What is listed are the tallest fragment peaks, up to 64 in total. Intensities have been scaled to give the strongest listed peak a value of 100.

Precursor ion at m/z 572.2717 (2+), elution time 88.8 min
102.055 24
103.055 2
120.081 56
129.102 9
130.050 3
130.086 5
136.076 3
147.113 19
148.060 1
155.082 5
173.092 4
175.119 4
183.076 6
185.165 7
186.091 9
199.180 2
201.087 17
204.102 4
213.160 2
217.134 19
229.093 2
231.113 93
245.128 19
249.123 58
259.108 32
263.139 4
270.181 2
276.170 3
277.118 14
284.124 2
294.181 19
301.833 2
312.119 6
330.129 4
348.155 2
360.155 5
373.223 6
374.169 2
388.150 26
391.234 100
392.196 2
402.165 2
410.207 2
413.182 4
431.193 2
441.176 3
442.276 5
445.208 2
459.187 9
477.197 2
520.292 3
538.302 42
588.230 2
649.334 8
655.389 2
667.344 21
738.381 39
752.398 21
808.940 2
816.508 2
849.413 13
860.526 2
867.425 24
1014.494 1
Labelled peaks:
147.113,y1 +K
294.181,y2 +F
391.234,y3 +P
538.302,y4 +F
667.344,y5 +E
738.381,y6 +A
867.425,y7 +Q[Deamidated]
1014.494,y8 +F
277.118,b2 +EF
477.197,b4 +Q[Deamidated]A
129.102,y1-H2O
130.086,y1-NH3
276.170,y2-H2O
373.223,y3-H2O
520.292,y4-H2O
649.334,y5-H2O
849.413,y7-H2O
259.108,b2-H2O
388.150,b3-H2O
459.187,b4-H2O
588.230,b5-H2O
102.055,a1
249.123,a2
173.092,Q[Deamidated]A-CO internal
201.087,Q[Deamidated]A internal
217.134,FP-CO internal
245.128,FP internal
312.119,Q[Deamidated]AE-H2O internal
330.129,Q[Deamidated]AE internal
348.155,FQ[Deamidated]A internal
374.169,EFP internal
392.196,FPF internal
445.208,AEFP internal
120.081,imm(F)
First choice: EFQ[Deamidated]AEFPFK
Confidence: 0.99
Formula: C56H74N10O16; Mass error: +0.4 ppm; Backbone bonds with an ion: 8 of 8; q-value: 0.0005; Precursor neutral mass: 1142.529 Da; Stretches of unproven order: none

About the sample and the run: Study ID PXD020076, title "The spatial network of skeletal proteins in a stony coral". The sample under study is from Stylophora pistillata. The sample: material: skeleton (cleaned skeletal powder); treatment: BS3 cross-linking; extract: EDTA-soluble skeletal organic matrix. Protein digestion was performed with trypsin. MS instrument: Q Exactive HF.